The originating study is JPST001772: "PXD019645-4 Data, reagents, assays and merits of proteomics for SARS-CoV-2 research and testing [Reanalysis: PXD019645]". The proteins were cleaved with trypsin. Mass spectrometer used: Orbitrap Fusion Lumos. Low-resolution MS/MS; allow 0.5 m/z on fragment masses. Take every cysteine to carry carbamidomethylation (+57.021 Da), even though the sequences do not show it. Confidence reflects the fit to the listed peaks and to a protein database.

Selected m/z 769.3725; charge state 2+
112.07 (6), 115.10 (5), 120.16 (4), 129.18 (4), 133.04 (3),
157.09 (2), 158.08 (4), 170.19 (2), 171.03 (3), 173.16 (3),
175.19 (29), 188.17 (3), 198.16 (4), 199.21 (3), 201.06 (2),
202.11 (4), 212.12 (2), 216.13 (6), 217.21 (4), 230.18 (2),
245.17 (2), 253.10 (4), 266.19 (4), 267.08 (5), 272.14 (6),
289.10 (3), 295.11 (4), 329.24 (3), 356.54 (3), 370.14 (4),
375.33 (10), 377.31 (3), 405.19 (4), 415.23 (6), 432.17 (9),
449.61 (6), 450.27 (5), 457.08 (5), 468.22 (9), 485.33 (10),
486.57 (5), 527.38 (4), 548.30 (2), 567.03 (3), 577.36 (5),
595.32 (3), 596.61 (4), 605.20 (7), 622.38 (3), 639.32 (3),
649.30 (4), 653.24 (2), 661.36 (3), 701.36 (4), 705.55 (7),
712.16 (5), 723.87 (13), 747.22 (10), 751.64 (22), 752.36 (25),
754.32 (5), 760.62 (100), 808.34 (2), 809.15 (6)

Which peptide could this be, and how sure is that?
QSLRPFCTVCNR (prob. 0.99)

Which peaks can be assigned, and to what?
120.16 F immonium
158.08 y1-17
175.19 y1
188.17 a2
198.16 b2-18
216.13 b2
272.14 y2-17
329.24 b3
432.17 y3-17
468.22 b4-17
485.33 b4
548.30 y4
649.30 y5
760.62 precursor-18(2+)

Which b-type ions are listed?
b2, b3 and b4.

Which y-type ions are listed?
y1, y4 and y5.

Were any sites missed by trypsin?
Count: 0.